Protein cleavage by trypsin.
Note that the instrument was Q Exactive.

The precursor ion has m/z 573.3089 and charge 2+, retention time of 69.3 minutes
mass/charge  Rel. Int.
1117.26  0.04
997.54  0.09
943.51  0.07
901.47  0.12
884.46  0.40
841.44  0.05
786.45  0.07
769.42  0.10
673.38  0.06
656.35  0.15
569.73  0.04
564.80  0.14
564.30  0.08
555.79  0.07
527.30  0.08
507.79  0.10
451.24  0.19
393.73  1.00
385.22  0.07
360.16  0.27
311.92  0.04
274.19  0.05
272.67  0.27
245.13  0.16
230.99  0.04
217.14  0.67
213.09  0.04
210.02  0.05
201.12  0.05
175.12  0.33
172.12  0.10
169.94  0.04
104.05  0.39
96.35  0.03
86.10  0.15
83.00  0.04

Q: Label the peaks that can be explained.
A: y1 175.12; y2 274.19; y4^2 272.67; y5 673.38; y6^2 393.73; y7 901.47; y7^2 451.24; y8^2 507.79; b2 245.13; b3 360.16; y4-17 527.30; y5-17 656.35; y6-17^2 385.22; y7-17 884.46; y8-17 997.54; a2 217.14; precursor-18^2 564.30; precursor-17^2 564.80; imm. L/I 86.10; imm. M 104.05

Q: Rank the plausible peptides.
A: MLDLENRVR - 0.99

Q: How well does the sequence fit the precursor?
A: Calc. m/z 573.3084, error +0.8 ppm.